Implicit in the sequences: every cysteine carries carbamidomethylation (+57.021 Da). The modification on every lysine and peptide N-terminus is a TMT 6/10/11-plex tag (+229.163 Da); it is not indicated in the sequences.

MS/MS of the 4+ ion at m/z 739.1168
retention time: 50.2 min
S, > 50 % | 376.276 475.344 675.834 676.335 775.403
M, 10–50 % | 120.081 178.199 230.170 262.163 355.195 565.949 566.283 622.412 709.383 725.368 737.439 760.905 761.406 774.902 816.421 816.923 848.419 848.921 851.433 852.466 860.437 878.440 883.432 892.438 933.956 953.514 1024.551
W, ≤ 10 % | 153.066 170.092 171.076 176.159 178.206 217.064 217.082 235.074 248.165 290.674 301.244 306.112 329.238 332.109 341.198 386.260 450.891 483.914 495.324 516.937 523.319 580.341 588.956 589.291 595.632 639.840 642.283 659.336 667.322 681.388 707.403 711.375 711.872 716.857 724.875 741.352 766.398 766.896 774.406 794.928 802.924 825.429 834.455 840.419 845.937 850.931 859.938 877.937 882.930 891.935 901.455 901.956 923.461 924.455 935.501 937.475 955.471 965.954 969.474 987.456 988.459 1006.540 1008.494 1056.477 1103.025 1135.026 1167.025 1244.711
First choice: VGHGEPSDRADVVM(+15.99)SM(+15.99)ATDDFVK - confident
Modified residues: oxidation on M14 and oxidation on M16
Calculated monoisotopic mass: 2952.4363 Da
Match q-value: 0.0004
From protein: Hydroxysteroid dehydrogenase-like protein 2 (Hsdl2, Q2TPA8)
Protein positions: 428-450
Protein's organism: Mus musculus
Order not shown by the fragments: P6-D8, R9-D11
Fragment annotation:
* 120.081 = imm F
* 217.064 = internal M(+15.99)S-H2O
* 217.082 = internal TD
* 230.170 = intact tag
* 235.074 = internal M(+15.99)S
* 262.163 = b3^2
* 290.674 = b4^2
* 301.244 = a1
* 306.112 = internal SM(+15.99)A
* 329.238 = b1
* 332.109 = internal TDD
* 355.195 = b5^2
* 376.276 = y1
* 386.260 = b2
* 450.891 = b11^3
* 475.344 = y2
* 483.914 = b12^3
* 495.324 = a3
* 516.937 = b13^3
* 523.319 = b3
* 565.949 = b14^3
* 566.283 = b14^3 isotope
* 580.341 = b4
* 622.412 = y3
* 642.283 = internal PSDRAD
* 667.322 = b11-NH3^2
* 675.834 = b11^2
* 676.335 = b11^2 isotope
* 681.388 = a5
* 709.383 = b5
* 716.857 = b12-NH3^2
* 725.368 = b12^2
* 737.439 = y4
* 774.902 = b13^2
* 775.403 = b13^2 isotope
* 834.455 = y5-H2O
* 848.419 = b14^2
* 852.466 = y5
* 882.930 = b15-H2O^2
* 891.935 = b15^2
* 935.501 = y6-H2O
* 953.514 = y6
* 1006.540 = y7-H2O
* 1008.494 = b8
* 1024.551 = y7

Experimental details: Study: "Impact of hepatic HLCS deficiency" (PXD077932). Organism of origin: Mus musculus. Digestion enzyme: trypsin. Acquisition details: instrument Orbitrap Fusion Lumos, fragmentation HCD.